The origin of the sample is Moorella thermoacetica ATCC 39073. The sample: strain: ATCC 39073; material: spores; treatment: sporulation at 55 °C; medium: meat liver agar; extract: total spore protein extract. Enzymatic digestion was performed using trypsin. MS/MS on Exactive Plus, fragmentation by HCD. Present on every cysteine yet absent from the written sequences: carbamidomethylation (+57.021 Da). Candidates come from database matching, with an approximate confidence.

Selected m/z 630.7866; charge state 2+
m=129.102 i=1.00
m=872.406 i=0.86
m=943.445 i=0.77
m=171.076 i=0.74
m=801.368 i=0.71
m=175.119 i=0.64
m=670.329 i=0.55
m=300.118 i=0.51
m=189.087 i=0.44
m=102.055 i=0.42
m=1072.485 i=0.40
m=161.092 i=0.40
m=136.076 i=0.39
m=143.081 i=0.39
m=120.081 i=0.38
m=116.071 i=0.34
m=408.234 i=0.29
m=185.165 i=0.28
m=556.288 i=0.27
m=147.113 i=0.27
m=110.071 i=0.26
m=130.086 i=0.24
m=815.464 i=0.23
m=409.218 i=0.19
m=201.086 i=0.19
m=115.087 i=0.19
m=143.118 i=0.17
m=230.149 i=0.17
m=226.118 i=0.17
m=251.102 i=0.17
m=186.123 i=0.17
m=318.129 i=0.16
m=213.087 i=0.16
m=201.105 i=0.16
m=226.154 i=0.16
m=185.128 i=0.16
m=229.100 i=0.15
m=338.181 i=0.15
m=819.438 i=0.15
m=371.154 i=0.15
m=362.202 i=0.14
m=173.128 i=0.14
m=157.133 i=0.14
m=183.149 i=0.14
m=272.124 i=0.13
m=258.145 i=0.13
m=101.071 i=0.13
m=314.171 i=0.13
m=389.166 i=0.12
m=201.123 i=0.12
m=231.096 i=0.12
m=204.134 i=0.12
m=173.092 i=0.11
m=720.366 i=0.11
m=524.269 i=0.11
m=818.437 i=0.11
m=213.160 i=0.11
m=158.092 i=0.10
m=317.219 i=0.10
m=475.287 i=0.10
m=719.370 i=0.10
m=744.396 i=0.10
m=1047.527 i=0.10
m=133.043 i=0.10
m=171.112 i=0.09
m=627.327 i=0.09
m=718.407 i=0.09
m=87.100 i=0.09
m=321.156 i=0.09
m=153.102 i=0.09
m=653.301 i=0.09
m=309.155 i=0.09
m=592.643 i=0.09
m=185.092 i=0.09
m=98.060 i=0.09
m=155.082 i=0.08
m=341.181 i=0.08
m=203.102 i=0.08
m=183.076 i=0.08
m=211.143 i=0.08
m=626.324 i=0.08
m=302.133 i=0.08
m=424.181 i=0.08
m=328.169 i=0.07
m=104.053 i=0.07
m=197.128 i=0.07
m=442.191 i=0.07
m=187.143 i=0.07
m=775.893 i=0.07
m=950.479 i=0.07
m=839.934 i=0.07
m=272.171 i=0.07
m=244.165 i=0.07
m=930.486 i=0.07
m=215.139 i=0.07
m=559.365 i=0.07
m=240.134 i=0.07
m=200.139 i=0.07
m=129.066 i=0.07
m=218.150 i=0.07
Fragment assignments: 175.12 (y1 +R); 338.18 (y2 +Y); 409.22 (y3 +A); 556.29 (y4 +F); 670.33 (y5 +N); 801.37 (y6 +M); 872.41 (y7 +A); 943.45 (y8 +A); 1072.49 (y9 +E); 189.09 (b2 +ST); 318.13 (b3 +E); 389.17 (b4 +A); 158.09 (y1-NH3); 321.16 (y2-NH3); 653.30 (y5-NH3); 171.08 (b2-H2O); 300.12 (b3-H2O); 371.15 (b4-H2O); 442.19 (b5-H2O); 161.09 (a2); 115.09 (internal AA-CO); 143.08 (internal AA); 173.09 (internal EA-CO); 183.08 (internal EA-H2O); 201.09 (internal EA); 203.10 (internal TE-CO); 213.09 (internal TE-H2O); 231.10 (internal TE); 272.12 (internal EAA); 302.13 (internal TEA); 102.06 (Imm-E); 104.05 (Imm-M); 120.08 (Imm-F); 136.08 (Imm-Y)
Possible peptides:
  STEAAMNFAYR	0.99
Modifications: none; Chemical formula: C54H81N15O18S; Precursor error: -1.4 ppm; Bond coverage: 9 of 10; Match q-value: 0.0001; Precursor neutral mass: 1259.559 Da; Stretches of unproven order: S1-T2